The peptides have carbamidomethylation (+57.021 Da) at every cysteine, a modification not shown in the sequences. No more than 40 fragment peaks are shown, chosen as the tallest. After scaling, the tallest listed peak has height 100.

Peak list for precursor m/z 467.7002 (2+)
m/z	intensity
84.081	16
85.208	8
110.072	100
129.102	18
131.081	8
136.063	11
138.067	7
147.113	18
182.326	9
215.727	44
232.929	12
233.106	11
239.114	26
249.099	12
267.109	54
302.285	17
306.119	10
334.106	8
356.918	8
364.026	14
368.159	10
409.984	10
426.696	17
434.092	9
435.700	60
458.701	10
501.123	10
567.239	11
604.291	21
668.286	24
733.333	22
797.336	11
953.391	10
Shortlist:
1) HETASM[Oxidation]DK [high, 99%]
PTMs: oxidation on M6; Molecular formula: C36H59N11O16S; Calculated monoisotopic mass: 933.3862 Da; Error: -0.4 ppm; Intensity explained: 65%; Bonds covered: 4 of 7; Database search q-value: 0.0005; Neutral mass: 933.386 Da
Matched peaks: 147.11 -> y1 +K, 567.24 -> y5, 668.29 -> y6 +T, 797.34 -> y7 +E, 267.11 -> b2 +HE, 368.16 -> b3 +T, 129.10 -> y1-H2O, 604.29 -> y6-CH4SO, 733.33 -> y7-CH4SO, 249.10 -> b2-H2O, 239.11 -> a2, 435.70 -> p-CH4SO(2+), 458.70 -> p-H2O(2+), 84.08 -> immonium K-NH3, 110.07 -> immonium H

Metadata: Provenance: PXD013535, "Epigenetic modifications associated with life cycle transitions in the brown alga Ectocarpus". Biological source: Ectocarpus siliculosus. Sample details: strain: Ec32; material: histones from isolated nuclei; extract: acid-extracted histones, SDS-PAGE gel band, protease digest. Digestion: trypsin. Fragmentation: HCD; instrument: Q Exactive HF-X.